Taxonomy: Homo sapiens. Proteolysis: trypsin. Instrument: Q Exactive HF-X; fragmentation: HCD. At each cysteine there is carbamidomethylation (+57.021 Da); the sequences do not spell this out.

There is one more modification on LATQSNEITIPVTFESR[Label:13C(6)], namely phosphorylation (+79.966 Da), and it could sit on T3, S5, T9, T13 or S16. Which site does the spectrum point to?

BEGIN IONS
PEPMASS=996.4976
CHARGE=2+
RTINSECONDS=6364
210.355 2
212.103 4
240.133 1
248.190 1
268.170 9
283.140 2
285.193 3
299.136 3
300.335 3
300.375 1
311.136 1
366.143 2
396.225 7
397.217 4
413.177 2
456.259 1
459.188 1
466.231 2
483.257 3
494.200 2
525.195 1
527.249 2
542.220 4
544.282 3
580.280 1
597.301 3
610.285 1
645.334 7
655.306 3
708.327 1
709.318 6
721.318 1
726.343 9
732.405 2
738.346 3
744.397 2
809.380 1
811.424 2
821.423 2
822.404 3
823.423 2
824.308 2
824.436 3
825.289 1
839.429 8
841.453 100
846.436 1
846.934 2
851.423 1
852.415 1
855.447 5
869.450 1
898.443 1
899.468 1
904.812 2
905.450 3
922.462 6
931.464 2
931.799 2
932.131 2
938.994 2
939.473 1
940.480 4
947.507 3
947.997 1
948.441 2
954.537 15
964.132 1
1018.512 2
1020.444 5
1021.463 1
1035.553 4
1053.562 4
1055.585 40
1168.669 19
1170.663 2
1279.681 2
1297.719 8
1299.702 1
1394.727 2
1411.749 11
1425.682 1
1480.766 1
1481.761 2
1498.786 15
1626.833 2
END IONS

Compatible with b3 at 366.143, b4 at 494.200 and y13 at 1498.786: T3. Not compatible: S5. Take y9 at 1055.585, y10 at 1168.669 and y13 at 1498.786: this evidence fits T3 and not T9. The evidence from y7 at 841.453, y9 at 1055.585 and y10 at 1168.669 fits T3 and not T13. It sits on T3: LAT[Phospho]QSNEITIPVTFESR[Label:13C(6)].

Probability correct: 0.99
Assigned peaks:
| m/z | ion |
|---|---|
| 268.170 | y2 +SR[Label:13C(6)] |
| 397.217 | y3 +E |
| 544.282 | y4 +F |
| 645.334 | y5 +T |
| 744.397 | y6 +V |
| 841.453 | y7 +P |
| 954.537 | y8 +I |
| 1055.585 | y9 +T |
| 1168.669 | y10 +I |
| 1297.719 | y11 +E |
| 1411.749 | y12 +N |
| 1498.786 | y13 +S |
| 1626.833 | y14 +Q |
| 366.143 | b3 +LAT[Phospho] |
| 494.200 | b4 +Q |
| 824.308 | b7 +SNE |
| 527.249 | y4-NH3 |
| 824.436 | y7-NH3 |
| 1279.681 | y11-H2O |
| 1394.727 | y12-NH3 |
| 1480.766 | y13-H2O |
| 1481.761 | y13-NH3 |
| 855.447 | y15-H3PO4²⁺ |
| 396.225 | b4-H3PO4 |
| 483.257 | b5-H3PO4 |
| 597.301 | b6-H3PO4 |
| 726.343 | b7-H3PO4 |
| 839.429 | b8-H3PO4 |
| 940.480 | b9-H3PO4 |
| 1020.444 | b9-H2O |
| 1053.562 | b10-H3PO4 |
| 947.507 | prec-H3PO4²⁺ |